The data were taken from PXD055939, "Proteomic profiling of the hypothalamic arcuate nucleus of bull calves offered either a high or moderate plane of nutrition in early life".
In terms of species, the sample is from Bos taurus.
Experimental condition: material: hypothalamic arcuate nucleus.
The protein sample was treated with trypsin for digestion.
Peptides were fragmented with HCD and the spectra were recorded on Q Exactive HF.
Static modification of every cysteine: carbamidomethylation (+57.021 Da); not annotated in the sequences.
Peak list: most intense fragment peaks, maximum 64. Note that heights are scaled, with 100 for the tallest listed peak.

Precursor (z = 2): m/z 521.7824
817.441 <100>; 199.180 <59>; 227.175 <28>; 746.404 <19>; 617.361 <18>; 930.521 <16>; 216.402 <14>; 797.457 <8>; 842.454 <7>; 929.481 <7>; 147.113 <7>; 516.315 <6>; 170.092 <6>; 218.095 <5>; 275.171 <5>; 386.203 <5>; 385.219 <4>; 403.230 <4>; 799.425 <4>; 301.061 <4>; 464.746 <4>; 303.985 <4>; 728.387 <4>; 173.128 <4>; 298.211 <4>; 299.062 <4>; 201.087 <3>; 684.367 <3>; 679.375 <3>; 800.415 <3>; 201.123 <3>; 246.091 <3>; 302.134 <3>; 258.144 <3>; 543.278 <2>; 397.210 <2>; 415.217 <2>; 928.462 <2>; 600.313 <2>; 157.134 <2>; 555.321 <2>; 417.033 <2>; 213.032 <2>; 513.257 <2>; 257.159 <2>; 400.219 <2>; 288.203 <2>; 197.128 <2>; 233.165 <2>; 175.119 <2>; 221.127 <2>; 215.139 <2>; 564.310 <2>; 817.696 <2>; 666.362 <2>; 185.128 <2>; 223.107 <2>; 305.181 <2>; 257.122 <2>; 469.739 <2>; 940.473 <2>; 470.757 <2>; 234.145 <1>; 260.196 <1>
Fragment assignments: y1 147.11; a2 173.13; b2 201.12; y2 260.20; y4 516.32; y5 679.38; y6 842.45; y7 929.48
Match: ISYYQQIK
ID confidence: 90%
Monoisotopic mass: 1041.5495 Da
Error: +0.7 ppm
Matched intensity: 9%
Bonds covered: 6 of 7
Protein match: Nesprin-2 (SYNE2, F1MF78)
Location: 4883-4890
Species: Bos taurus
Stretches of unproven order: none